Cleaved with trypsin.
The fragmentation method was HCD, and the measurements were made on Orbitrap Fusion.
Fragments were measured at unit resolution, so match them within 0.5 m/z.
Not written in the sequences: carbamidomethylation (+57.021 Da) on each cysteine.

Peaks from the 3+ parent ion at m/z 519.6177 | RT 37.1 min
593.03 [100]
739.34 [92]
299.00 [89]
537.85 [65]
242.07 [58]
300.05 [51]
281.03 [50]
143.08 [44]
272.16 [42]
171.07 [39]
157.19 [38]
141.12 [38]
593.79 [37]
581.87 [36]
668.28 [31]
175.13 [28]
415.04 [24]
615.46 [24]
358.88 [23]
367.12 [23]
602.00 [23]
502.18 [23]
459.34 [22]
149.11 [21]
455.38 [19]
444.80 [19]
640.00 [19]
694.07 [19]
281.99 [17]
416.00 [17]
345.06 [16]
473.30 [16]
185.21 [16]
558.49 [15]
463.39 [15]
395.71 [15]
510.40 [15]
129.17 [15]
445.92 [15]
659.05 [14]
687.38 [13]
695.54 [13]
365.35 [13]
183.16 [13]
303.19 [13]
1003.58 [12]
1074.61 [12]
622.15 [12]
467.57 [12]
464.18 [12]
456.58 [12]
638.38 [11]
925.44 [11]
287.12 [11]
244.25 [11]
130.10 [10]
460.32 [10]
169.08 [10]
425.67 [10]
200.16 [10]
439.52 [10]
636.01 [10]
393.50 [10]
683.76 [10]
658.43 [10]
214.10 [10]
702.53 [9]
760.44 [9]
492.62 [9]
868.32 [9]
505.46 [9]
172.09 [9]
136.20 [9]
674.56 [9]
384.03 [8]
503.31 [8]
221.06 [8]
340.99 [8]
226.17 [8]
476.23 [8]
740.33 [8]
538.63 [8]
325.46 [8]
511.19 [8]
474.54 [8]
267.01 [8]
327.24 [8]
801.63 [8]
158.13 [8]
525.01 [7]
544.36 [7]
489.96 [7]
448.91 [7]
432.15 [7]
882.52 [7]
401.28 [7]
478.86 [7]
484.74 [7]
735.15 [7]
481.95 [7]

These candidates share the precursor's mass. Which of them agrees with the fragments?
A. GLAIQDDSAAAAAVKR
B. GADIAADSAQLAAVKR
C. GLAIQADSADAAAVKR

Option C, GLAIQADSADAAAVKR. Matched ions (b and y): 12 for A, 7 for B and 18 for C.

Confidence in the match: high, 99%
Fragment annotation:
* 143.08 = a2
* 157.19 = y1-H2O
* 171.07 = b2
* 175.13 = y1
* 214.10 = a3
* 242.07 = b3
* 303.19 = y2
* 327.24 = a4
* 401.28 = y8++
* 444.80 = y9++
* 455.38 = y4-H2O or a5
* 473.30 = y4
* 502.18 = y10++
* 537.85 = y11++
* 544.36 = y5
* 602.00 = y12++
* 615.46 = y6
* 658.43 = y13++
* 694.07 = y14++
* 801.63 = y8
* 1003.58 = y10
* 1074.61 = y11